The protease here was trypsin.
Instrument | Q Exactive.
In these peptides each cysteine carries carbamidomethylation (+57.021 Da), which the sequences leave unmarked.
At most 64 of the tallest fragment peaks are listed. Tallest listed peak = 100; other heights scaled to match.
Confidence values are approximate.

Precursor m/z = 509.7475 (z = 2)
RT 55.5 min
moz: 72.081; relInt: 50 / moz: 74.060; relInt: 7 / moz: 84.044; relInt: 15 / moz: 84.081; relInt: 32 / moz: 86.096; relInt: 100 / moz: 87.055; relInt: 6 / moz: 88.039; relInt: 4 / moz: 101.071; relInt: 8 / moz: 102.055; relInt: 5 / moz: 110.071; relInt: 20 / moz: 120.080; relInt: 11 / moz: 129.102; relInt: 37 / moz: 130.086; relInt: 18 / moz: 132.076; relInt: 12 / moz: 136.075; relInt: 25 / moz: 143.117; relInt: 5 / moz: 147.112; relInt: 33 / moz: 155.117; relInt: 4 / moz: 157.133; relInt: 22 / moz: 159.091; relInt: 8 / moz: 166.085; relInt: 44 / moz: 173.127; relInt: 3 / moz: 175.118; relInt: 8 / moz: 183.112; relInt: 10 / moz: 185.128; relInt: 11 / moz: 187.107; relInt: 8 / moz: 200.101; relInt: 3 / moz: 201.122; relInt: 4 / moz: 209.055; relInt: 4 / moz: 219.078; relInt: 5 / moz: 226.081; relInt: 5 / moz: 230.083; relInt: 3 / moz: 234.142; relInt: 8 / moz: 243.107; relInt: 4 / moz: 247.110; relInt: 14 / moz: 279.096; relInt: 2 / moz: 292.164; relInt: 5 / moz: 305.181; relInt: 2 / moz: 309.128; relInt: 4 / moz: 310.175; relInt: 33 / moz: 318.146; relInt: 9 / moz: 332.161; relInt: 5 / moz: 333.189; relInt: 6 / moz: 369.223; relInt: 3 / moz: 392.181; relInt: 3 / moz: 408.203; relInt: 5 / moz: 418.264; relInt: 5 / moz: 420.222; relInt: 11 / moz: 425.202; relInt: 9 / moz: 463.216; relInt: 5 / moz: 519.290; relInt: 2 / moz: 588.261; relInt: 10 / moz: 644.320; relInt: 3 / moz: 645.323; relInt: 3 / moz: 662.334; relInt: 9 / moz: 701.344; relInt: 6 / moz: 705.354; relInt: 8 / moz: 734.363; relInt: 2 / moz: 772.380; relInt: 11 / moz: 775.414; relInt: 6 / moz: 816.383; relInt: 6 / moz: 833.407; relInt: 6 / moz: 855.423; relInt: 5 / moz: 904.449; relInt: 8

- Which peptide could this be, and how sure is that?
  VM[Oxidation]AIYDYK (0.99)

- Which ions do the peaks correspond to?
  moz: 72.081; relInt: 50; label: imm V / moz: 74.060; relInt: 7; label: n/a / moz: 84.044; relInt: 15; label: n/a / moz: 84.081; relInt: 32; label: imm K-NH3 / moz: 86.096; relInt: 100; label: imm L/I / moz: 87.055; relInt: 6; label: n/a / moz: 88.039; relInt: 4; label: imm D / moz: 101.071; relInt: 8; label: n/a / moz: 102.055; relInt: 5; label: n/a / moz: 110.071; relInt: 20; label: n/a / moz: 120.080; relInt: 11; label: n/a / moz: 129.102; relInt: 37; label: y1-H2O / moz: 130.086; relInt: 18; label: y1-NH3 / moz: 132.076; relInt: 12; label: n/a / moz: 136.075; relInt: 25; label: imm Y / moz: 143.117; relInt: 5; label: n/a / moz: 147.112; relInt: 33; label: y1 / moz: 155.117; relInt: 4; label: n/a / moz: 157.133; relInt: 22; label: internal-AI-CO / moz: 159.091; relInt: 8; label: n/a / moz: 166.085; relInt: 44; label: n/a / moz: 173.127; relInt: 3; label: n/a / moz: 175.118; relInt: 8; label: n/a / moz: 183.112; relInt: 10; label: b2-CH4SO / moz: 185.128; relInt: 11; label: internal-AI / moz: 187.107; relInt: 8; label: n/a / moz: 200.101; relInt: 3; label: n/a / moz: 201.122; relInt: 4; label: n/a / moz: 209.055; relInt: 4; label: n/a / moz: 219.078; relInt: 5; label: internal-M[Oxidation]A / moz: 226.081; relInt: 5; label: n/a / moz: 230.083; relInt: 3; label: n/a / moz: 234.142; relInt: 8; label: n/a / moz: 243.107; relInt: 4; label: n/a / moz: 247.110; relInt: 14; label: b2 / moz: 279.096; relInt: 2; label: internal-YD / moz: 292.164; relInt: 5; label: y2-H2O / moz: 305.181; relInt: 2; label: n/a / moz: 309.128; relInt: 4; label: n/a / moz: 310.175; relInt: 33; label: y2 / moz: 318.146; relInt: 9; label: b3 / moz: 332.161; relInt: 5; label: internal-M[Oxidation]AI / moz: 333.189; relInt: 6; label: n/a / moz: 369.223; relInt: 3; label: n/a / moz: 392.181; relInt: 3; label: internal-IYD / moz: 408.203; relInt: 5; label: n/a / moz: 418.264; relInt: 5; label: n/a / moz: 420.222; relInt: 11; label: n/a / moz: 425.202; relInt: 9; label: y3 / moz: 463.216; relInt: 5; label: internal-AIYD / moz: 519.290; relInt: 2; label: n/a / moz: 588.261; relInt: 10; label: y4 / moz: 644.320; relInt: 3; label: n/a / moz: 645.323; relInt: 3; label: b6-CH4SO / moz: 662.334; relInt: 9; label: n/a / moz: 701.344; relInt: 6; label: y5 / moz: 705.354; relInt: 8; label: n/a / moz: 734.363; relInt: 2; label: n/a / moz: 772.380; relInt: 11; label: y6 / moz: 775.414; relInt: 6; label: n/a / moz: 816.383; relInt: 6; label: n/a / moz: 833.407; relInt: 6; label: n/a / moz: 855.423; relInt: 5; label: y7-CH4SO / moz: 904.449; relInt: 8; label: n/a

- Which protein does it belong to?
  SPTA (MEDL_68691, A0A8S3VPY6), residues 1012 to 1019.